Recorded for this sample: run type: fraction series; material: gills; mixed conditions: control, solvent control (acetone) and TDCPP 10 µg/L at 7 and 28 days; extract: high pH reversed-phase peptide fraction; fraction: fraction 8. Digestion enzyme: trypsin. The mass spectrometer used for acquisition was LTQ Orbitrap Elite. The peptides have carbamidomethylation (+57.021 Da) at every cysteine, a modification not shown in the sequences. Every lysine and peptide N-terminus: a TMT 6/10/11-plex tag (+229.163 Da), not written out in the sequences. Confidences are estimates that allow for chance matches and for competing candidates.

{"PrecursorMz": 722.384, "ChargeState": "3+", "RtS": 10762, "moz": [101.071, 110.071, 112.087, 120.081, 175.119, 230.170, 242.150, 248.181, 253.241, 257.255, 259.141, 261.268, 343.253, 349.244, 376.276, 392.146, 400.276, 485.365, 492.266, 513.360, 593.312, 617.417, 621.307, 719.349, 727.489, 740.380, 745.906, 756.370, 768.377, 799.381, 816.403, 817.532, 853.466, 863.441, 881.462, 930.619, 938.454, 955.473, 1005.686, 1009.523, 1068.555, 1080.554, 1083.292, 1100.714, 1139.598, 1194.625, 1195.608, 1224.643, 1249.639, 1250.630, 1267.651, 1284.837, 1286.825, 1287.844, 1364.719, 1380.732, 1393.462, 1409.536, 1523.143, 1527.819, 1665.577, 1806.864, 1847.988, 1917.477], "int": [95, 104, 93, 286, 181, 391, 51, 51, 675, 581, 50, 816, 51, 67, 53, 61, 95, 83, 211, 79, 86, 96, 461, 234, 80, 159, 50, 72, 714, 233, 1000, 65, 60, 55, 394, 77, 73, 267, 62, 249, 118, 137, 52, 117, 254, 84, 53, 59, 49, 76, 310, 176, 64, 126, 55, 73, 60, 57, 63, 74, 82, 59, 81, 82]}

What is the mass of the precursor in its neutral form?
The m/z less the proton mass (1.00728), all multiplied by 3, is 2164.130 Da.

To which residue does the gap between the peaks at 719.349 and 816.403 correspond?
The gap equals 97.054 and corresponds to proline (P), which has a residue mass of 97.053.

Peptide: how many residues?
It has 16 residues.

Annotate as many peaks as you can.
175.119: y1, 719.349: y6, 816.403: y7, 492.266: b2, 621.307: b3, 768.377: b4, 881.462: b5, 1009.523: b6, 1080.554: b7, 259.141: y2-NH3, 799.381: y7-NH3, 955.473: y8-NH3, 1068.555: y9-NH3, 1139.598: y10-NH3, 1267.651: y11-NH3, 1380.732: y12-NH3, 1527.819: y13-NH3, 863.441: b5-H2O, 349.244: a1, 593.312: a3, 740.380: a4, 853.466: a5, 242.150: int. LQ, 392.146: int. DEF, 101.071: immonium Q, 112.087: immonium R-NH3, 120.081: immonium F, 230.170: cleaved tag

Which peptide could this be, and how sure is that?
- FDEFLQAIRPPMSQTR (0.99)

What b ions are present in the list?
b2, b3, b4, b5, b6 and b7.

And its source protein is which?
EF-hand domain-containing protein (MGAL_10B024409, A0A8B6CN84), residues 76 to 91 (other genes whose proteins hold it: 1).

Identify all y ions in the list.
y1, y6 and y7.

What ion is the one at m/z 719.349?
Assignment for m/z 719.349: y6, i.e. the last 6 residues (PMSQTR), charge 1+.